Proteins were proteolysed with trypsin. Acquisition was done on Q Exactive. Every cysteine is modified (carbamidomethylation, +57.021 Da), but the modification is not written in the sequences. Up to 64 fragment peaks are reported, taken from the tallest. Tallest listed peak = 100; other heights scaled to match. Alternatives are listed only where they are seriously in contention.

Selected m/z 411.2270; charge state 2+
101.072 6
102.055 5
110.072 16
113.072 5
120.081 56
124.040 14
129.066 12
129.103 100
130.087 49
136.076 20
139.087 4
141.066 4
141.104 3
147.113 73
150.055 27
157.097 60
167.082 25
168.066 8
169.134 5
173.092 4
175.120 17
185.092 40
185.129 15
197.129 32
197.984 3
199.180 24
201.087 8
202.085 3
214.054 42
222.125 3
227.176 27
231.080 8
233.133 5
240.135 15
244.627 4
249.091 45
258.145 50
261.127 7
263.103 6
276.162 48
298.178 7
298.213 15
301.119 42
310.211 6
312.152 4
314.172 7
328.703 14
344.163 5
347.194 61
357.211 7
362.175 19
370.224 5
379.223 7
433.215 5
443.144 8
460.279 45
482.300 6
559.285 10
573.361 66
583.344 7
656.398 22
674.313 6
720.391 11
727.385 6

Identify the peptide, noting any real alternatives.
TM[Oxidation]LLAEK (confidence 0.98)

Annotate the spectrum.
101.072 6 unassigned
102.055 5 imm E
110.072 16 unassigned
113.072 5 unassigned
120.081 56 unassigned
124.040 14 unassigned
129.066 12 unassigned
129.103 100 y1-H2O
130.087 49 y1-NH3
136.076 20 unassigned
139.087 4 unassigned
141.066 4 unassigned
141.104 3 unassigned
147.113 73 y1
150.055 27 unassigned
157.097 60 unassigned
167.082 25 unassigned
168.066 8 unassigned
169.134 5 unassigned
173.092 4 unassigned
175.120 17 unassigned
185.092 40 b2-CH4SO
185.129 15 unassigned
197.129 32 unassigned
197.984 3 unassigned
199.180 24 unassigned
201.087 8 unassigned
202.085 3 unassigned
214.054 42 unassigned
222.125 3 unassigned
227.176 27 unassigned
231.080 8 b2-H2O
233.133 5 unassigned
240.135 15 unassigned
244.627 4 unassigned
249.091 45 b2
258.145 50 y2-H2O
261.127 7 unassigned
263.103 6 unassigned
276.162 48 unassigned
298.178 7 b3-CH4SO
298.213 15 internal LLA
301.119 42 unassigned
310.211 6 unassigned
312.152 4 unassigned
314.172 7 internal LAE
328.703 14 unassigned
344.163 5 b3-H2O
347.194 61 y3
357.211 7 unassigned
362.175 19 b3
370.224 5 unassigned
379.223 7 unassigned
433.215 5 unassigned
443.144 8 unassigned
460.279 45 y4
482.300 6 b5-CH4SO
559.285 10 unassigned
573.361 66 y5
583.344 7 unassigned
656.398 22 y6-CH4SO
674.313 6 unassigned
720.391 11 unassigned
727.385 6 unassigned

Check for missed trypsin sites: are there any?
Count: 0.

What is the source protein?
KaiC-like domain-containing protein (HMPREF9195_00760, A0AA87NS20, Treponema medium), residues 221 to 227 (not unique: other genes encoding it, 1).

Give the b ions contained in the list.
b2 and b3.